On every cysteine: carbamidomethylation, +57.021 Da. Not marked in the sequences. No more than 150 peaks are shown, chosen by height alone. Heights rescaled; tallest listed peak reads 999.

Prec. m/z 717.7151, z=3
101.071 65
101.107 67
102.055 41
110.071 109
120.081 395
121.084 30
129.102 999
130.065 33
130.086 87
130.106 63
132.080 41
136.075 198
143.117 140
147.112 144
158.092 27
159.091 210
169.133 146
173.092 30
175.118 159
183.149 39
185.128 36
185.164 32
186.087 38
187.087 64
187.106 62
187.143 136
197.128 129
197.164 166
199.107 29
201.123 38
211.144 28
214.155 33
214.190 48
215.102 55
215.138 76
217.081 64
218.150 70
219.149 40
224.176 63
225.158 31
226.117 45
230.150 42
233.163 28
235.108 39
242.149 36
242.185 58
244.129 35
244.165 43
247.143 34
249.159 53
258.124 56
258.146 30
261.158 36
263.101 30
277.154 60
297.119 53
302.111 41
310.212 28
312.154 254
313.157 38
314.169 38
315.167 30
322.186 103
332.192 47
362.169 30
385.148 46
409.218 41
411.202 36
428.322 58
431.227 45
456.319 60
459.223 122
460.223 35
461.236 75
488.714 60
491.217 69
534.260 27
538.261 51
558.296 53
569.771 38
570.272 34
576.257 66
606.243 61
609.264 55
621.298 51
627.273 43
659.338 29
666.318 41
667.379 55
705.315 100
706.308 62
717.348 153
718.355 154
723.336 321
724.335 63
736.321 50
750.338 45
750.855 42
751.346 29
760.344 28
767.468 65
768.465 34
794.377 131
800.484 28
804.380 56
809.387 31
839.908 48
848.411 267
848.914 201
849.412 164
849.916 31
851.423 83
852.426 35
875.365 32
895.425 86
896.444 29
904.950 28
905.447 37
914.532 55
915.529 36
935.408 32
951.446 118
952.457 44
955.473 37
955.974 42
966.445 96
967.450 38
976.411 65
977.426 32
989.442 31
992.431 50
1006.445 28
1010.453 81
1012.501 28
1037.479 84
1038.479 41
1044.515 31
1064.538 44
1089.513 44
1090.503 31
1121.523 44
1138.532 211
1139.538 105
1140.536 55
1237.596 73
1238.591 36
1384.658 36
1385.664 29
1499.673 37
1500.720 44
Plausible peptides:
1) KITLPVDFVTADKFDENAK | 99%
Modifications: none; Mass error: -1.1 ppm; Share of listed intensity explained: 52%; Bonds covered: 16 of 18; From protein: Phosphoglycerate kinase 1 (PGK1, P00558); Location: 279-297; Species: Homo sapiens
Annotation: 129.102 = y1-H2O | 120.081 = imm. F | 723.336 = y6 | 848.411 = y15++ | 312.154 = int. PVD | 1138.532 = y10 | 848.914 = y15++ 13C | 849.412 = y15++ 13C2 | 147.112 = y1 | 459.223 = int. PVDF | 1139.538 = y10 13C | 705.315 = y6-H2O | 966.445 = y8 | 130.086 = y1-NH3 | 1037.479 = y9 | 851.423 = y7 | 461.236 = y4 | 1237.596 = y11 | 218.150 = y2 | 101.107 = a1 | 576.257 = y5 | 767.468 = b7 | 130.106 = y1-H2O 13C | 224.176 = b2-H2O | 724.335 = y6 13C | 706.308 = y6-NH3 | 456.319 = b4 | 242.185 = b2 | 428.322 = a4 | 914.532 = b8 | 1140.536 = y10 13C2 | 214.190 = a2 | 839.908 = y15-NH3++ | 332.192 = y3 | 750.338 = y13++ | 1121.523 = y10-NH3 | 955.974 = y17++ 13C | 1038.479 = y9 13C | 102.055 = imm. E | 201.123 = y2-NH3 | 967.450 = y8 13C | 313.157 = int. PVD 13C | 569.771 = y10++ | 905.447 = y16++ 13C | 955.473 = y17++ | 1499.673 = y13 | 1384.658 = y12 | 915.529 = b8 13C | 1238.591 = y11 13C | 460.223 = int. PVDF 13C | 852.426 = y7 13C | 768.465 = b7 13C | 570.272 = y10++ 13C | 849.916 = y15++ 13C3 | 225.158 = b2-NH3 | 362.169 = y6++ | 121.084 = imm. F 13C | 315.167 = y3-NH3 | 896.444 = y16-NH3++ | 1385.664 = y12 13C | 659.338 = int. PVDFVT | 904.950 = y16++ | 310.212 = int. LPV

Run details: The sample comes from Homo sapiens. Fragmented by HCD.